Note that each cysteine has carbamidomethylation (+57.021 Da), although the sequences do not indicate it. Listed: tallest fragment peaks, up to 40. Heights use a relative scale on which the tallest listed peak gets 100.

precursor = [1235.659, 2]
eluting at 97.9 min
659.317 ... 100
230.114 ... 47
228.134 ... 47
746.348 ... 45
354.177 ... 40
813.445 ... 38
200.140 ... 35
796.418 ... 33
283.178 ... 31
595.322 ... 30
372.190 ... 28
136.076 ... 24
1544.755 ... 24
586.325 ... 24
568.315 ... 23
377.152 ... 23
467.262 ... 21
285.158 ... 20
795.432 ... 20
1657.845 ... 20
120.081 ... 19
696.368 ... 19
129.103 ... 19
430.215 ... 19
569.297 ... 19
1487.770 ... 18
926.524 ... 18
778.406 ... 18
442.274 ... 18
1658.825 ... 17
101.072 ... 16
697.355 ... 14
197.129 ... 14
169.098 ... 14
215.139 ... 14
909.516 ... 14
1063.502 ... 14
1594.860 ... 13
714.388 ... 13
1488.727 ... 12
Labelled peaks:
y2: 230.11
y3: 377.15
y6: 659.32
y7: 746.35
y14: 1487.77
y15: 1544.76
y16: 1657.85
b2: 228.13
b3: 285.16
b4: 372.19
b6: 586.33
b7: 714.39
b8: 813.45
b9: 926.52
y6-CH4SO: 595.32
b4-H2O: 354.18
b5-H2O: 467.26
b6-H2O: 568.32
b6-NH3: 569.30
b7-H2O: 696.37
b7-NH3: 697.36
b8-H2O: 795.43
b8-NH3: 796.42
b9-NH3: 909.52
a2: 200.14
int PV: 197.13
int IT: 215.14
int PGK: 283.18
int PGKM[+15.9949]: 430.22
Imm-Q: 101.07
Imm-F: 120.08
Call: NIGSITQVIGPVLDVAFSPGKM[+15.9949]PN [firm, 99%]
Calculated mass: 2469.2937 Da; Source protein: ATP synthase subunit beta, chloroplastic (atpB, P06284); Location: 17-40; Measured neutral mass: 2469.303 Da

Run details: organism=Marchantia polymorpha. Digestion protease: trypsin. For these measurements the instrument was Q Exactive and fragmentation was done by HCD.